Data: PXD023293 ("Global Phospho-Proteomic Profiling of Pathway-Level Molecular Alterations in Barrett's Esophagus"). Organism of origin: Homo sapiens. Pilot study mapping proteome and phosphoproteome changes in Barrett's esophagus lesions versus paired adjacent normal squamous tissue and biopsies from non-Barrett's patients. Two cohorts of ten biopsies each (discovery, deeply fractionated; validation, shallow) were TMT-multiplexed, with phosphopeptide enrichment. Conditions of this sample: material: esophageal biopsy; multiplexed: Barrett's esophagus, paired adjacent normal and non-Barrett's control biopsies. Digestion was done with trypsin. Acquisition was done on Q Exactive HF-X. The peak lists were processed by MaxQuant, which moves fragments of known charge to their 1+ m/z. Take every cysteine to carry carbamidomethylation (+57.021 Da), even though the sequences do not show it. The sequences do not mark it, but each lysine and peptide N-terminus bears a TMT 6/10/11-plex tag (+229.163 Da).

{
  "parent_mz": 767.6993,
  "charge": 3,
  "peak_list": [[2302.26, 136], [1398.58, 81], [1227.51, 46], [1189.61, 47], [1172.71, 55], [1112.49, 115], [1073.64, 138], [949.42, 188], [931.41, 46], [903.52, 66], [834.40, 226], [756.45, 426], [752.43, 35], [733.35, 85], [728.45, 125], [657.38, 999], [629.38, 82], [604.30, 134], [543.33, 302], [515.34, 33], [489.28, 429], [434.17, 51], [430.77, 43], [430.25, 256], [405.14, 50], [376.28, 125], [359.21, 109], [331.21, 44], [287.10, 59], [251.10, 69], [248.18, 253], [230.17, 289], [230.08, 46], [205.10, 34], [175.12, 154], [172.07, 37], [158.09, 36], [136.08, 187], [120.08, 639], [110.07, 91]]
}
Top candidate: EALNVFGNDYDTEDGTGVR
Match probability: 99%
Modified residues: only the fixed ones
Elemental formula: C95[13C]4H150N25[15N]O37
Calculated monoisotopic mass: 2300.0760 Da
Precursor error: +0.0 ppm
Explained intensity: 84%
Cleavages seen: 15 of 18
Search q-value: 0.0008
Protein match: UDP-glucose 4-epimerase (GALE, Q14376)
Residues: 221-239
Precursor neutral mass: 2300.076 Da
Fragment ions: 175.12 y1, 331.21 y3, 489.28 y5, 604.30 y6, 733.35 y7, 834.40 y8, 949.42 y9, 1112.49 y10, 1227.51 y11, 1398.58 y13, 359.21 b1, 430.25 b2, 543.33 b3, 657.38 b4, 756.45 b5, 903.52 b6, 1189.61 b9, 158.09 y1-NH3, 931.41 y9-H2O, 515.34 a3, 629.38 a4, 728.45 a5, 172.07 GN internal, 205.10 FG internal, 230.08 ND internal, 287.10 GND internal, 434.17 FGND internal, 120.08 imm F, 136.08 imm Y, 230.17 whole tag